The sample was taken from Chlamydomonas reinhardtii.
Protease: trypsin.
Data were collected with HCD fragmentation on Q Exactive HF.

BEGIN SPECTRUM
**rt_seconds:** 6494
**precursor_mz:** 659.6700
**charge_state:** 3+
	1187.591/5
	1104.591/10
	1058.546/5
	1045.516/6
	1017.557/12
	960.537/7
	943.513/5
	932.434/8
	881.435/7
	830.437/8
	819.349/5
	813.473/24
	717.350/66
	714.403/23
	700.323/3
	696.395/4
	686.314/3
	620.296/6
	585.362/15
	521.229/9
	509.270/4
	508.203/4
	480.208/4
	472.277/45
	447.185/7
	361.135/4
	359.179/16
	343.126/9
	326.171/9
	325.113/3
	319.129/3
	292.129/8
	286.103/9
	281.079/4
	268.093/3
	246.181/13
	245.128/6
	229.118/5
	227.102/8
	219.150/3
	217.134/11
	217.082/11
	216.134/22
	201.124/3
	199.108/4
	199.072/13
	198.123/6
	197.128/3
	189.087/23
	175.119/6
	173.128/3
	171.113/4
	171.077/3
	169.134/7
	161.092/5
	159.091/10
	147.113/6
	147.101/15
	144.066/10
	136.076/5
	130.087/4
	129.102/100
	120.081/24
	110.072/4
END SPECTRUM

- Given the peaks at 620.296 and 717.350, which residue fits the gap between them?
  They sit 97.054 apart, and that matches proline (P) (residue mass 97.053).

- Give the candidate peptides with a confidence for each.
  SKPFSDKEDLLPVC(cam)WR - very high

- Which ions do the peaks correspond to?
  {"717.350": "y5", "120.081": "imm. F", "216.134": "b2", "359.179": "y5^2+", "159.091": "imm. W", "521.229": "y3", "830.437": "y6", "881.435": "y14^2+", "447.185": "internal PFSD", "198.123": "b2-18", "175.119": "y1", "620.296": "y4", "943.513": "y7", "1187.591": "y9", "1058.546": "y8", "199.108": "b2-17", "700.323": "y5-17"}

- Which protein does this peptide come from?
  Intraflagellar transport protein 122 homolog (IFT122, H9CTG6), residues 997 to 1012.

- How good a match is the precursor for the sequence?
  Calculated m/z 659.6681 implies an error of +2.8 ppm.

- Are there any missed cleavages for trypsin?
  Yes: after K7 (1 in all).